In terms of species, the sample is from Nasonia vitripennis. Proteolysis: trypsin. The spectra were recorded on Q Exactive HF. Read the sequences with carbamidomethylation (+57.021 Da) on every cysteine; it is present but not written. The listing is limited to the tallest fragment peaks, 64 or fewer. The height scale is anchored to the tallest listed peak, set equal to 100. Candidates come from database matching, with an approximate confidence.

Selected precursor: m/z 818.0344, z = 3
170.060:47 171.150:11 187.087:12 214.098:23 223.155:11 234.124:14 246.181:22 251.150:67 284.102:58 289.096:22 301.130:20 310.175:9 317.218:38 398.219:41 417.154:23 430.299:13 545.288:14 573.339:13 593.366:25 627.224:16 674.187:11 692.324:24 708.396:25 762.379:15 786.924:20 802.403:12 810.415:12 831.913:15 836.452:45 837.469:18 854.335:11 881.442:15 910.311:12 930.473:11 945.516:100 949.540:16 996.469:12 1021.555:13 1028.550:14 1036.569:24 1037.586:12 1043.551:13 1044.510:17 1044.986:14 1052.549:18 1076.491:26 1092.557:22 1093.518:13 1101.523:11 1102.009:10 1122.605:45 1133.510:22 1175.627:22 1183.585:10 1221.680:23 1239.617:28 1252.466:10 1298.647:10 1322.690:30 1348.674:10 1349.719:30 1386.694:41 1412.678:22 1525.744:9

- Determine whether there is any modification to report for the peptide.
  Reportable modification: yes; oxidation on M11.

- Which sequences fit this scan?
  WNCDDVHINDM[+15.9949]SLQDYIAVK
Conf.: secure, 99%
Alternative assignments: none found

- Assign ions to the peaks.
  284.102: b2-NH3, 836.452: y7, 317.218: y3, 1076.491: y18²⁺, 708.396: y6, 593.366: y5, 1036.569: y9, 1133.510: y19²⁺, 246.181: y2, 1412.678: y12, 301.130: b2, 949.540: y8, 831.913: y14²⁺, 881.442: y15²⁺, 430.299: y4, 996.469: y17²⁺, 910.311: b7-NH3, 674.187: b5-NH3, 1348.674: y12-CH4SO, 1183.585: y10, 1298.647: y11, 1252.466: b10-NH3, 1525.744: y13

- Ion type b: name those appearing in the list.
  b2.

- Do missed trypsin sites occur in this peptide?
  None were missed.